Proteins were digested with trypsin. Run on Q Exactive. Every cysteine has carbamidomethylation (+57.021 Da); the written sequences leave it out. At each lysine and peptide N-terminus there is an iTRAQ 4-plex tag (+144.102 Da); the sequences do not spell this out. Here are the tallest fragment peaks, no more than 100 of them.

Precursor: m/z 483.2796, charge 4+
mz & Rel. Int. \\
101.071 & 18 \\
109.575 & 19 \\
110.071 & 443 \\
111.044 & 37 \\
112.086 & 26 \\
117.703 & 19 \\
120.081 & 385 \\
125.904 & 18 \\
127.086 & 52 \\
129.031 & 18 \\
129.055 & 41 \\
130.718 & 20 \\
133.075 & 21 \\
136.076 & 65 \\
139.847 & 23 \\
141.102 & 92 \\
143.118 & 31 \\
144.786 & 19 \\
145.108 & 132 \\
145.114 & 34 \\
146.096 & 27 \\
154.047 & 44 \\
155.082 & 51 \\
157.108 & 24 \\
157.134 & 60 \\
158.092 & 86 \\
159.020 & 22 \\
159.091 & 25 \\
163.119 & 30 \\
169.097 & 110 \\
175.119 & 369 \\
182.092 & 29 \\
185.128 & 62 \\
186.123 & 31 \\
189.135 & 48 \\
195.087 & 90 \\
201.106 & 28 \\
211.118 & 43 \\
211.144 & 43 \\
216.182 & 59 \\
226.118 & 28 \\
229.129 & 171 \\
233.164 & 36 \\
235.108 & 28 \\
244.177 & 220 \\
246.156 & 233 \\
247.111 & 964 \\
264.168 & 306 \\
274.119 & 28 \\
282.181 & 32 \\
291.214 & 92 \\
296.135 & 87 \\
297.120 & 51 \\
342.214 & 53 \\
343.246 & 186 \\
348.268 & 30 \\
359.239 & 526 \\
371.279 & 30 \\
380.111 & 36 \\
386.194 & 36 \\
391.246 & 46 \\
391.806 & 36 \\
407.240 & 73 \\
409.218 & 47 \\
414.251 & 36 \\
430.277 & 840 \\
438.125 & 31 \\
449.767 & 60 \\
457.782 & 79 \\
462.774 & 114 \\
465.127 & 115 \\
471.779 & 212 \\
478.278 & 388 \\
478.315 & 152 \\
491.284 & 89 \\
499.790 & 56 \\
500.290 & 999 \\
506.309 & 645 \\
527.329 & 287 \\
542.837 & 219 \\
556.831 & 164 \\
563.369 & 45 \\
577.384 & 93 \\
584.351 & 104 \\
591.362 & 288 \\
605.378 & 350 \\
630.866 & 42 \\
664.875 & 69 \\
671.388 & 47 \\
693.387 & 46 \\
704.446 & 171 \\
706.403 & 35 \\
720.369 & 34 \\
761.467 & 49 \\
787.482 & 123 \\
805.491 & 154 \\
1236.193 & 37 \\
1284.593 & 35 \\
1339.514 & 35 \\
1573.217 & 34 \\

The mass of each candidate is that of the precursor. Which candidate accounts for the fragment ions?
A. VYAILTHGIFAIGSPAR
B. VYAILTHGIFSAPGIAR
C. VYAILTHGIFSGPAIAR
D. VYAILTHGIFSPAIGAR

C: VYAILTHGIFSGPAIAR.

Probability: 0.99
Identified fragments:
500.290 → b8++
430.277 → y4
359.239 → y3
110.071 → imm. H
478.278 → b3
120.081 → imm. F
175.119 → y1
264.168 → y5++
591.362 → b4
527.329 → y5
246.156 → y2
244.177 → b1
471.779 → b7++
229.129 → y2-NH3
704.446 → b5
556.831 → b9++
805.491 → b6
145.108 → whole tag
787.482 → b6-H2O
462.774 → b7-H2O++
169.097 → int(PA)
584.351 → y6
141.102 → int(PA-CO)
195.087 → int(HG)
491.284 → b8-H2O++
296.135 → int(THG)
158.092 → y1-NH3
407.240 → b2
664.875 → b11-H2O++
136.076 → imm. Y
185.128 → int(AI)
157.134 → int(AI-CO)
216.182 → a1
342.214 → y3-NH3
127.086 → int(GP-CO)
155.082 → int(GP)
409.218 → int(LTHG)
671.388 → y7
693.387 → b12-H2O++
563.369 → a4
282.181 → int(PAI)
226.118 → int(GPA)
235.108 → int(YA)
112.086 → imm. R-NH3
157.108 → y1-H2O